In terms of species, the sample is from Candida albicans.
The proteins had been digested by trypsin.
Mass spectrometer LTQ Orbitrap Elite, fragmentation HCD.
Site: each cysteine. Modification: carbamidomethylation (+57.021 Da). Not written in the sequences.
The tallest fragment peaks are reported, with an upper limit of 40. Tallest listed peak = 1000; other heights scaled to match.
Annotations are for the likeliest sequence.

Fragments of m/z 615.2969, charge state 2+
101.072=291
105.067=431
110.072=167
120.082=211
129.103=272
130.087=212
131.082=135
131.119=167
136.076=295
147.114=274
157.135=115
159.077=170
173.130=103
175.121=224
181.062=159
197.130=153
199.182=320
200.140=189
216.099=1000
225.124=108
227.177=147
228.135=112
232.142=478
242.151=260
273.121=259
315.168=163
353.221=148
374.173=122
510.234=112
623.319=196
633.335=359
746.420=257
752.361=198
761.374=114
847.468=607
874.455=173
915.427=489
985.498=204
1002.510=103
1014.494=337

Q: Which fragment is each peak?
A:
y1 +R	175.121
y2 +G	232.142
y4 +YD	510.234
y5 +I	623.319
y6 +E	752.361
y7 +Y	915.427
y8 +V	1014.494
b2 +SQ	216.099
b3 +V	315.168
imm Q	101.072
imm Y	136.076

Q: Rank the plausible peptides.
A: SQVYEIYDGR [0.99]

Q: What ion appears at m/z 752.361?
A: The ion y6 accounts for m/z 752.361: the last 6 residues (EIYDGR), charge 1+.

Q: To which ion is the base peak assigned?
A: Ion b2 is the peak at m/z 216.099: the first 2 residues (SQ), charge 1+.

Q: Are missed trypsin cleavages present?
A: Zero.

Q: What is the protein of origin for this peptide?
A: 1,3-beta-glucan synthase (GSC1, A0A1D8PCT0), residues 369 to 378.